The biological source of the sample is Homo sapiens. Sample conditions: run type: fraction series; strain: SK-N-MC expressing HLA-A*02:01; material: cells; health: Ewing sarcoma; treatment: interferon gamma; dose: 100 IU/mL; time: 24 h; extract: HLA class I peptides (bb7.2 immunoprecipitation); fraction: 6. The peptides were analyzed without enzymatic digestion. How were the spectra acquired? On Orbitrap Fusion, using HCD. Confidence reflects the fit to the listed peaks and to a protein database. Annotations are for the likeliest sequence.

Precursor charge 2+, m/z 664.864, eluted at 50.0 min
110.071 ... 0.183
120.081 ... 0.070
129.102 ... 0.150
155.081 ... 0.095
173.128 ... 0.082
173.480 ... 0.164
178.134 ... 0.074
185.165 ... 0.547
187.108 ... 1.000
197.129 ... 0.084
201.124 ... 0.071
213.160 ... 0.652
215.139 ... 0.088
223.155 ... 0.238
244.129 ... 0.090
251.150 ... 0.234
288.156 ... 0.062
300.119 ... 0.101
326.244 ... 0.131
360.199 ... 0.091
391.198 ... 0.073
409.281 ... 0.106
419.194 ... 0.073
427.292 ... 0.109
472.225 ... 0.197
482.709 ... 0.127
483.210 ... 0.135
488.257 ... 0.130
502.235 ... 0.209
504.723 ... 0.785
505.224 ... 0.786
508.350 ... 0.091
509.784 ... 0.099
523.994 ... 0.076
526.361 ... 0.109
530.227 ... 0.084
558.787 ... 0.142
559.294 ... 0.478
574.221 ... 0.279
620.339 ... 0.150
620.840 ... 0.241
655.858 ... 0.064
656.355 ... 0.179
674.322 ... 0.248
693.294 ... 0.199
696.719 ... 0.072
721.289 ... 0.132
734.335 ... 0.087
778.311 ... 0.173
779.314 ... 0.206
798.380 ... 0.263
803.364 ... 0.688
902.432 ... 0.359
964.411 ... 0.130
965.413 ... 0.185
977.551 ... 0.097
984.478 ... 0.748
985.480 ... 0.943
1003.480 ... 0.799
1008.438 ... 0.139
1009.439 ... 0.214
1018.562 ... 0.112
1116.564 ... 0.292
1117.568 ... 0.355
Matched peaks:
173.128,int(TV-CO)
185.165,a(2)
197.129,int(IT-H2O)
201.124,int(TV)
213.160,b(2)
215.139,int(IT)
326.244,b(3)
360.199,y(3)
409.281,b(4)-H2O
427.292,b(4)
488.257,y(4)
508.350,b(5)-H2O
526.361,b(5)
558.787,y(10)++
559.294,y(5)
620.339,b(11)++
655.858,precursor-H2O++
656.355,precursor-NH3++
674.322,y(6)
803.364,y(7)
902.432,y(8)
1003.480,y(9)
1116.564,y(10)
1117.568,y(10) iso1
Best hit: VLITVEDAQNRA [0.99]
Theoretical neutral mass: 1327.7096 Da
Intensity explained: 39%
Observed mass: 1327.713 Da
Order not fixed by the main ion series: V1-L2, N10-R11